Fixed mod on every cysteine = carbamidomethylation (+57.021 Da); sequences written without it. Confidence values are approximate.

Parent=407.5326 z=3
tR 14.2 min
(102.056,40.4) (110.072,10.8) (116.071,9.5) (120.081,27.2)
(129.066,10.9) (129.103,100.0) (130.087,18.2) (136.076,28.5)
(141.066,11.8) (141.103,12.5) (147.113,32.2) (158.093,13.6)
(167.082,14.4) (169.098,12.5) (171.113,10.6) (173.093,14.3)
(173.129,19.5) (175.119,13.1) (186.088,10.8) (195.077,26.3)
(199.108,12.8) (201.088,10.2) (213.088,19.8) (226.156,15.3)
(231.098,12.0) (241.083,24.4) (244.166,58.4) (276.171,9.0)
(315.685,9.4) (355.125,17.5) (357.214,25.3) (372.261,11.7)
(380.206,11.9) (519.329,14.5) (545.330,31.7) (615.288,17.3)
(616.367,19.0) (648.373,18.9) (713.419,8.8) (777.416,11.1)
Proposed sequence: EENAEEFKPK - 99%
Modified residues: none; Molecular formula: C53H81N13O20; Precursor mass error: +3.2 ppm; Explained intensity: 53%; Bond coverage: 6 of 9; Protein match: Failed axon connections homolog (LOC116292858, A0A6P8HM51); Cleavage: one end was not made by the enzyme
Fragment matches:
147.113 → y1 +K
244.166 → y2 +P
372.261 → y3 +K
519.329 → y4 +F
648.373 → y5 +E
777.416 → y6 +E
129.103 → y1-H2O
130.087 → y1-NH3
226.156 → y2-H2O
315.685 → y5-H2O++
380.206 → y6-H2O++
241.083 → b2-H2O
355.125 → b3-H2O
102.056 → a1
231.098 → a2
120.081 → imm(F)

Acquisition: Organism of origin: Actinia fragacea. Experimental condition: extract: SDT buffer protein extract, trypsin digest. For digestion, trypsin was used. MS/MS on Q Exactive HF, fragmentation by HCD.